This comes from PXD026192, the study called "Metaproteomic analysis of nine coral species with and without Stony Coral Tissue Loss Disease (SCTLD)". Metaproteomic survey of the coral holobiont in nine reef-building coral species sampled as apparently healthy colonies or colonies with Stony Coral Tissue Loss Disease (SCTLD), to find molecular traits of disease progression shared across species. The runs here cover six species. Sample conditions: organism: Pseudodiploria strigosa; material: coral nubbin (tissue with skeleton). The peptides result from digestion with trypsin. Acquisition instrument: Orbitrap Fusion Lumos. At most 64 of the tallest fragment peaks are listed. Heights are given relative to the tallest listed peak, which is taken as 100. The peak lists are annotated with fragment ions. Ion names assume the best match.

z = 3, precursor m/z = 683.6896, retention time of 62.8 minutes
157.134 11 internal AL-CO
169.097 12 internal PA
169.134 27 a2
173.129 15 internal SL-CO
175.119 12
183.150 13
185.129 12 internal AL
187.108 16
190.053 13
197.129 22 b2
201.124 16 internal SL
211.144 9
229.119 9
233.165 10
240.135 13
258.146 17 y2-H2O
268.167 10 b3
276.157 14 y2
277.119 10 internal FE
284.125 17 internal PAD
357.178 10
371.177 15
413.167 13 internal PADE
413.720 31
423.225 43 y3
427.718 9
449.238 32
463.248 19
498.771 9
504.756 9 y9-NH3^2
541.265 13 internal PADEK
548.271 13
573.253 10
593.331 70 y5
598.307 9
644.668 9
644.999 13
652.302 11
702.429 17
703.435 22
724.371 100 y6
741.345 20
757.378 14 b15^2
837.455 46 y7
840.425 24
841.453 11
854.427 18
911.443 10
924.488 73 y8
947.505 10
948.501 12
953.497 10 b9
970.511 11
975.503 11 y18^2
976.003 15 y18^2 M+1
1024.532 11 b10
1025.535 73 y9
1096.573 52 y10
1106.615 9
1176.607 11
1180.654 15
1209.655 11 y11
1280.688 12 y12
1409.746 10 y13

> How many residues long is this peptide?
The peptide is 19 residues long.

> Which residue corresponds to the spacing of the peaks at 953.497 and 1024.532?
The gap is 71.035, which matches alanine (A), residue mass 71.037.

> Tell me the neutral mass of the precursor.
Neutral mass = 3 × (m/z − 1.00728) = 2048.047 Da.

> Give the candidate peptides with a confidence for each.
VPADEKEALATSLMGIFEK
Estimated confidence: 99%

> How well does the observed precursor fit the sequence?
Theoretical m/z 683.6906; mass error -1.5 ppm.

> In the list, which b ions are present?
b2, b3, b9, b10 and b15.

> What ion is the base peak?
The identity of the m/z 724.371 peak is y6: the last 6 residues (MGIFEK), charge 1+.